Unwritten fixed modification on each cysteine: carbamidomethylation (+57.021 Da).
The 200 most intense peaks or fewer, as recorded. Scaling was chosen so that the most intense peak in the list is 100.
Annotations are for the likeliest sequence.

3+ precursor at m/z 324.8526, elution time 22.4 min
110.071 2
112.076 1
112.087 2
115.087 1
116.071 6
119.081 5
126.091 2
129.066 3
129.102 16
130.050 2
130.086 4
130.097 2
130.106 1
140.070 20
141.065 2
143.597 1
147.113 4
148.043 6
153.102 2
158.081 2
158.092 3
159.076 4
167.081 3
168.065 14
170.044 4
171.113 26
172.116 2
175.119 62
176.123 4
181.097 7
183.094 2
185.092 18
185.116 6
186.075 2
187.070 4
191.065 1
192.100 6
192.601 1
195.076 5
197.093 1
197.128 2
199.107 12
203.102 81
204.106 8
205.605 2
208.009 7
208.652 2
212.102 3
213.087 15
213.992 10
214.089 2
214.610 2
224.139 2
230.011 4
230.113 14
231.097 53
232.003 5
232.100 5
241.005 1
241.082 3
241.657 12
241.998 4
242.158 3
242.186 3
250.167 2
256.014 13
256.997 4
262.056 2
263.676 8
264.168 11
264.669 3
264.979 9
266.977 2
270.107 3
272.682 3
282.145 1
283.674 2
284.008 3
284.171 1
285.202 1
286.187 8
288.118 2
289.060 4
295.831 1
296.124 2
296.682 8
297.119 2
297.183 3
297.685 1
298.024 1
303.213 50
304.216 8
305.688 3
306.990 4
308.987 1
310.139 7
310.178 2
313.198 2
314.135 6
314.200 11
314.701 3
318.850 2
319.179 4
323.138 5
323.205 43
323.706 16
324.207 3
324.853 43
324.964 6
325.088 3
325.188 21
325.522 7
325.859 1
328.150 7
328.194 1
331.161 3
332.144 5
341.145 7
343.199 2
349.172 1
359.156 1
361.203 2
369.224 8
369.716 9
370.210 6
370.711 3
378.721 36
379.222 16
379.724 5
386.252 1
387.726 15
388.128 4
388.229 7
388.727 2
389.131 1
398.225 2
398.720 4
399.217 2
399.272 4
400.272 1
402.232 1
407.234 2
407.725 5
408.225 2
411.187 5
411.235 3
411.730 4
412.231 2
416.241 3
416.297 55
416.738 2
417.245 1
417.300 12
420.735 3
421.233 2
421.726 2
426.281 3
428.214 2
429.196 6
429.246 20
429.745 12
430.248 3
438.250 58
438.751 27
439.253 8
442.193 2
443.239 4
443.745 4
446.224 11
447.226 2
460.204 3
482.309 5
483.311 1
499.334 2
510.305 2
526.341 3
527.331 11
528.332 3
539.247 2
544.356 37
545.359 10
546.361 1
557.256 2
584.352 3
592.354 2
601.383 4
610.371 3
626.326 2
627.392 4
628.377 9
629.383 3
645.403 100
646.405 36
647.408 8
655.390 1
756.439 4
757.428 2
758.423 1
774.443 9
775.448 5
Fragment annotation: 175.119 is y1 | 303.213 is y2 | 416.297 is y3 | 208.652 is y3^2+ | 544.356 is y4 | 272.682 is y4^2+ | 645.403 is y5 | 323.205 is y5^2+ | 774.443 is y6 | 387.726 is y6^2+ | 438.250 is y7^2+ | 199.107 is b2 | 328.150 is b3 | 429.196 is b4 | 557.256 is b5 | 158.092 is y1-17 | 285.202 is y2-18 | 286.187 is y2-17 | 143.597 is y2-17^2+ | 399.272 is y3-17 | 526.341 is y4-18 | 527.331 is y4-17 | 264.168 is y4-17^2+ | 627.392 is y5-18 | 628.377 is y5-17 | 314.200 is y5-18^2+ | 756.439 is y6-18 | 378.721 is y6-18^2+ | 429.246 is y7-18^2+ | 181.097 is b2-18 | 310.139 is b3-18 | 411.187 is b4-18 | 539.247 is b5-18 | 171.113 is a2 | 318.850 is parent-18^3+ | 319.179 is parent-17^3+ | 324.853 is parent^3+ | 203.102 is int(TE-28) | 212.102 is int(TQ-18) | 213.087 is int(TE-18) | 230.113 is int(TQ) | 231.097 is int(TE) | 242.186 is int(IK) | 314.135 is int(TET-18) | 325.188 is int(TQI-18) | 332.144 is int(TET) | 341.145 is int(ETQ-18) | 343.199 is int(TQI) | 359.156 is int(ETQ) | 460.204 is int(TETQ) | 112.087 is imm R-17 | 172.116 is a2 isotope | 176.123 is y1 isotope | 204.106 is int(TE-28) isotope | 214.089 is int(TE-18) isotope | 232.100 is int(TE) isotope | 264.669 is y4-17^2+ isotope | 304.216 is y2 isotope | 314.701 is y5-18^2+ isotope | 323.706 is y5^2+ isotope | 324.207 is y5^2+ 2nd isotope | 379.222 is y6-18^2+ isotope | 379.724 is y6-18^2+ 2nd isotope | 388.229 is y6^2+ isotope | 388.727 is y6^2+ 2nd isotope | 400.272 is y3-17 isotope | 417.300 is y3 isotope | 429.745 is y7-18^2+ isotope | 430.248 is y7-18^2+ 2nd isotope | 438.751 is y7^2+ isotope | 439.253 is y7^2+ 2nd isotope | 528.332 is y4-17 isotope | 545.359 is y4 isotope | 546.361 is y4 2nd isotope | 629.383 is y5-17 isotope | 646.405 is y5 isotope | 647.408 is y5 2nd isotope | 775.448 is y6 isotope
Top candidate: PTETQIKR 0.99
Modified residues: none | Error: -4.1 ppm | Explained intensity: 71% | Taxon: Homo sapiens | Neutral mass: 971.536 Da

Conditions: Organism of origin: Homo sapiens. Fragmentation was carried out by HCD.